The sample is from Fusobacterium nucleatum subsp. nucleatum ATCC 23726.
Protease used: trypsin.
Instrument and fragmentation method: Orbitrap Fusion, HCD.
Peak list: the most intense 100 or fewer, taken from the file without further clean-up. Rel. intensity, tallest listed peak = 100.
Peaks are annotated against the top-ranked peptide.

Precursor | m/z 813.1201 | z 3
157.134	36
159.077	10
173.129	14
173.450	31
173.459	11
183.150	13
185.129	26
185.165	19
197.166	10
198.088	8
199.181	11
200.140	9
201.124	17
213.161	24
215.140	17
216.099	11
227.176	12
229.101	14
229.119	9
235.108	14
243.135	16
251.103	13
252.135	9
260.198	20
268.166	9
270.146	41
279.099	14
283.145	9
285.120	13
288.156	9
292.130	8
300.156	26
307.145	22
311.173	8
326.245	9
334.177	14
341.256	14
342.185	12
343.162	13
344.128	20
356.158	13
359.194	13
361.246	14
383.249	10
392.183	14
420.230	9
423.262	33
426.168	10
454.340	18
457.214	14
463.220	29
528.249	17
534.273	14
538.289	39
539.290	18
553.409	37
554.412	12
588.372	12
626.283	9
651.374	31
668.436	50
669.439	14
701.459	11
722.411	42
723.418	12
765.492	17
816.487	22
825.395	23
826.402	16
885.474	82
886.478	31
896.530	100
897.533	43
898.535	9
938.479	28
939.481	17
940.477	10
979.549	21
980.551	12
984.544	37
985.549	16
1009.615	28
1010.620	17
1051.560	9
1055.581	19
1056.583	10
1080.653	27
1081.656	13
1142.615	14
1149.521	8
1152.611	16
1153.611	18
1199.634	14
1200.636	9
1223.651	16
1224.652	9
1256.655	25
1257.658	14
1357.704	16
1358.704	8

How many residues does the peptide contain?
It has 23 residues.

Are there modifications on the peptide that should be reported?
No, there is none to report.

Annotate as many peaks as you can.
260.20 y2 +LK
423.26 y3 +Y
538.29 y4 +D
651.37 y5 +I
722.41 y6 +A
885.47 y7 +Y
984.54 y8 +V
1055.58 y9 +A
1142.62 y10 +S
1199.63 y11 +G
1256.66 y12 +G
1357.70 y13 +T
341.26 b3 +KVI
454.34 b4 +L
553.41 b5 +V
668.44 b6 +D
765.49 b7 +P
383.25 b7²⁺
896.53 b8 +M
1009.62 b9 +L
1080.65 b10 +A
198.09 int TGG-H2O
216.10 int TGG
300.16 int AID
326.25 int VIL
334.18 int AVY
342.19 int PML
344.13 int DPM
392.18 int IDY
457.21 int DPML
463.22 int YAID
539.29 y4+i
554.41 b5+i
669.44 b6+i
723.42 y6+i
886.48 y7+i
897.53 b8+i
898.54 b8+2i
985.55 y8+i
1010.62 b9+i
1056.58 y9+i
1081.66 b10+i
1200.64 y11+i
1257.66 y12+i
1358.70 y13+i

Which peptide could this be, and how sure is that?
KVILVDPMLATGGSAVYAIDYLK
Match probability: 99%
Probable co-eluting peptide: ISSLATIIYQNIC(cam)K, 2+, precursor 812.44. Ions: b2 201.12, b3 288.16, y2 307.15, y3 420.23, y4 534.27, y6 825.40, y7 938.48, y8 1051.56, y9 1152.61, y10 1223.65